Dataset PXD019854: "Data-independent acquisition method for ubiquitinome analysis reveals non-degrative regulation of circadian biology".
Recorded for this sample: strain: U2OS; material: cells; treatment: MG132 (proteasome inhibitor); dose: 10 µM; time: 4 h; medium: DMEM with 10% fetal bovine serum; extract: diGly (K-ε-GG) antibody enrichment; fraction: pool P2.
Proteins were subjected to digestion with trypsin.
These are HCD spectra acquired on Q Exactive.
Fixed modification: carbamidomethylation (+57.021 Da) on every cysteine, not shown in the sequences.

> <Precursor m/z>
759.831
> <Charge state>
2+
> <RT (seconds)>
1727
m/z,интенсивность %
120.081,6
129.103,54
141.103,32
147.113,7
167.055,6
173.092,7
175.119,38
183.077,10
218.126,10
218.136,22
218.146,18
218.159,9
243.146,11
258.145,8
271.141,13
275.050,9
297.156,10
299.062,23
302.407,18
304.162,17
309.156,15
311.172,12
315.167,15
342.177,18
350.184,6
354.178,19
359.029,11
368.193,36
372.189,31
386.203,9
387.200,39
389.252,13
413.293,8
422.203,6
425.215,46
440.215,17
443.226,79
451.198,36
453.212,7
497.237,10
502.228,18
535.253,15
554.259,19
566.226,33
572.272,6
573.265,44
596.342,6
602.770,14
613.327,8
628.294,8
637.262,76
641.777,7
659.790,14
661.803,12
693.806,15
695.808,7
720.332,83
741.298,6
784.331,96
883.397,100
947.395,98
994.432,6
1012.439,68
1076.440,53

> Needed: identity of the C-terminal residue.
Arginine, R.

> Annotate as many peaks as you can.
175.119 (y1+ +R); 304.162 (y2+ +E); 451.198 (y3+ +M[+15.9949]); 566.226 (y4+ +D); 637.262 (y5+ +A); 784.331 (y6+ +F); 947.395 (y7+ +Y); 1076.440 (y8+ +E); 659.790 (y9++ +K[+114.0429]); 443.226 (b3+ +EAK[+114.0429]); 572.272 (b4+ +E); 387.200 (y3-CH4SO+); 502.228 (y4-CH4SO+); 573.265 (y5-CH4SO+); 720.332 (y6-CH4SO+); 883.397 (y7-CH4SO+); 1012.439 (y8-CH4SO+); 183.077 (b2-H2O+); 425.215 (b3-H2O+); 554.259 (b4-H2O+); 173.092 (a2+); 354.178 (internal-K[+114.0429]E-H2O); 372.189 (internal-K[+114.0429]E); 535.253 (internal-K[+114.0429]EY); 120.081 (immonium F)

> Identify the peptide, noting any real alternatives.
EAK[+114.0429]EYFADM[+15.9949]ER
Probability correct: 0.99
Could also be: none

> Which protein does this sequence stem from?
DNA topoisomerase 2-beta (TOP2B, Q02880), residues 644 to 654.

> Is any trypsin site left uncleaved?
No site was missed.

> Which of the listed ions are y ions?
y1, y2, y3, y4, y5, y6, y7, y8 and y9.